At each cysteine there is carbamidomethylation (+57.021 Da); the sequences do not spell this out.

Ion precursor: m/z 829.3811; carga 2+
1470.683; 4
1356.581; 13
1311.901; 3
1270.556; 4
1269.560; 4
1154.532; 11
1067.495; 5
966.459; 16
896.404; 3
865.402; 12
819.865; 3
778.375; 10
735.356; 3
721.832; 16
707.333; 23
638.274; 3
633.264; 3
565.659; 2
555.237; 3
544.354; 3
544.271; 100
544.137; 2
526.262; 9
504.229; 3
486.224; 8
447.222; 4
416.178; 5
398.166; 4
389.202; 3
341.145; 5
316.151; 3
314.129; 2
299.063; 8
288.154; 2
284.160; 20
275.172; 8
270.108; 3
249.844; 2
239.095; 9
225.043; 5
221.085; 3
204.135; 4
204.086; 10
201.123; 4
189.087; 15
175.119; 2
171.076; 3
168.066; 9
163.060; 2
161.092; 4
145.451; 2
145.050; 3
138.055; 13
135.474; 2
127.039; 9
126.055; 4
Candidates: {"TSLSDSTTSAYPGDAGK": "99%"}
Molecular formula: C68H108N18O30 | Monoisotopic mass: 1656.7479 Da | Explained intensity: 69% | Bond coverage: 13 of 16 | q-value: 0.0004 | Order not shown by the fragments: T1-S2, G13-D14, G16-K17
Marked peaks: 161.09: a2, 171.08: b2-H2O, 189.09: b2, 201.12: int. SL, 204.14: y2, 270.11: int. PGD, 275.17: y3, 284.16: b3-H2O, 288.15: int. SLS, 316.15: int. LSD, 341.15: int. PGDA, 389.20: b4, 398.17: int. PGDAG, 447.22: y5, 486.22: b5-H2O, 504.23: b5, 526.26: y6-H2O, 544.27: y6, 707.33: y7, 778.38: y8, 865.40: y9, 966.46: y10, 1067.50: y11, 1154.53: y12, 1269.56: y13, 1270.56: y13 iso1, 1356.58: y14

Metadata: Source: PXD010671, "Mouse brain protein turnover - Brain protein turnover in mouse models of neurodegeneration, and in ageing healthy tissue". The sample originates from Mus musculus. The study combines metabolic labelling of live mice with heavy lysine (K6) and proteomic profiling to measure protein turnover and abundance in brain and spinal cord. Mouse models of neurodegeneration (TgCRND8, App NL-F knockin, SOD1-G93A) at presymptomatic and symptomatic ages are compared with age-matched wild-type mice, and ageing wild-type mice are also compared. Conditions of this sample: medium: heavy lysine (13C6-lysine) diet. Cleaved with trypsin. Mass spectrometer: Q Exactive. Fragmentation method: HCD.